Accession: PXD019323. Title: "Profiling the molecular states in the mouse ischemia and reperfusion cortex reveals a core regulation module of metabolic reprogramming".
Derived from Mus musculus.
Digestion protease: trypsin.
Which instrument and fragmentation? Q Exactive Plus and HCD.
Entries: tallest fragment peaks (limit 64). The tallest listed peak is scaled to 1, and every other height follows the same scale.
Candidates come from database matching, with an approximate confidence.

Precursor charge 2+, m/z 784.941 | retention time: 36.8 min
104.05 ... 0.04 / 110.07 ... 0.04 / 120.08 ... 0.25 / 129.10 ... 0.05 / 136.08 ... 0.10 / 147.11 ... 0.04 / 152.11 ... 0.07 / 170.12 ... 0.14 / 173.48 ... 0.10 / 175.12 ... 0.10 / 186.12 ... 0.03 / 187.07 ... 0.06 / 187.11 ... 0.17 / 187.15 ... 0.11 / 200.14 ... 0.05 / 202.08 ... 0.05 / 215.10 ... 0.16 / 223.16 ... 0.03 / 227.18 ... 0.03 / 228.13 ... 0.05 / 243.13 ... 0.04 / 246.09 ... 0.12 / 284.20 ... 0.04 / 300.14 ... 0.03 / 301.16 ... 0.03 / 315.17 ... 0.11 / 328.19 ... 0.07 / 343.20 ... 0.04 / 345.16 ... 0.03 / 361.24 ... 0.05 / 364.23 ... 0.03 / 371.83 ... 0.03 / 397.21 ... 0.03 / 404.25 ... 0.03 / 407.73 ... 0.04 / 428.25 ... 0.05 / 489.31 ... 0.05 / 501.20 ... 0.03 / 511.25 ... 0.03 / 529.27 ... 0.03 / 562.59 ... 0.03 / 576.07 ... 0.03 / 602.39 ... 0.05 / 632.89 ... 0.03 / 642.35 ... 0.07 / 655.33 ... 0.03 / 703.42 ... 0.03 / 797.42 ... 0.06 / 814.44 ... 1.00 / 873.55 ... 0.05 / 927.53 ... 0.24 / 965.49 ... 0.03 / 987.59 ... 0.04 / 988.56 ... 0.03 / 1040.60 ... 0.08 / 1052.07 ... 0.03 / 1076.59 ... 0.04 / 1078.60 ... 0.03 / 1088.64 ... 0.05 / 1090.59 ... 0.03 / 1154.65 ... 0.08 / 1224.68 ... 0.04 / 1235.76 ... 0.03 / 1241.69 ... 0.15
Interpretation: DVLSNLIPK(hib)EQAR
Reliability: fairly high
Modifications: hydroxyisobutyrylation on K9; Chemical formula: C68H117N19O23; Matched intensity: 56%; Cleavages seen: 7 of 12; Organism: Mus musculus; Order not fixed by the main ion series: D1-V2, P8-A12
Peak annotations:
104.05 ... 0.04 [?] / 110.07 ... 0.04 [?] / 120.08 ... 0.25 [?] / 129.10 ... 0.05 [?] / 136.08 ... 0.10 [?] / 147.11 ... 0.04 [?] / 152.11 ... 0.07 [?] / 170.12 ... 0.14 [?] / 173.48 ... 0.10 [?] / 175.12 ... 0.10 [y1] / 186.12 ... 0.03 [?] / 187.07 ... 0.06 [?] / 187.11 ... 0.17 [a2] / 187.15 ... 0.11 [?] / 200.14 ... 0.05 [internal NL-CO] / 202.08 ... 0.05 [internal SN] / 215.10 ... 0.16 [b2] / 223.16 ... 0.03 [?] / 227.18 ... 0.03 [internal LI] / 228.13 ... 0.05 [internal NL] / 243.13 ... 0.04 [?] / 246.09 ... 0.12 [?] / 284.20 ... 0.04 [?] / 300.14 ... 0.03 [?] / 301.16 ... 0.03 [?] / 315.17 ... 0.11 [internal LSN] / 328.19 ... 0.07 [b3] / 343.20 ... 0.04 [?] / 345.16 ... 0.03 [?] / 361.24 ... 0.05 [?] / 364.23 ... 0.03 [?] / 371.83 ... 0.03 [?] / 397.21 ... 0.03 [b4-H2O] / 404.25 ... 0.03 [?] / 407.73 ... 0.04 [y6 2+] / 428.25 ... 0.05 [internal LSNL] / 489.31 ... 0.05 [?] / 501.20 ... 0.03 [?] / 511.25 ... 0.03 [b5-H2O] / 529.27 ... 0.03 [b5] / 562.59 ... 0.03 [?] / 576.07 ... 0.03 [?] / 602.39 ... 0.05 [?] / 632.89 ... 0.03 [?] / 642.35 ... 0.07 [b6] / 655.33 ... 0.03 [?] / 703.42 ... 0.03 [?] / 797.42 ... 0.06 [y6-NH3] / 814.44 ... 1.00 [y6] / 873.55 ... 0.05 [?] / 927.53 ... 0.24 [y7] / 965.49 ... 0.03 [?] / 987.59 ... 0.04 [?] / 988.56 ... 0.03 [?] / 1040.60 ... 0.08 [y8] / 1052.07 ... 0.03 [?] / 1076.59 ... 0.04 [?] / 1078.60 ... 0.03 [?] / 1088.64 ... 0.05 [?] / 1090.59 ... 0.03 [?] / 1154.65 ... 0.08 [y9] / 1224.68 ... 0.04 [y10-NH3] / 1235.76 ... 0.03 [?] / 1241.69 ... 0.15 [y10]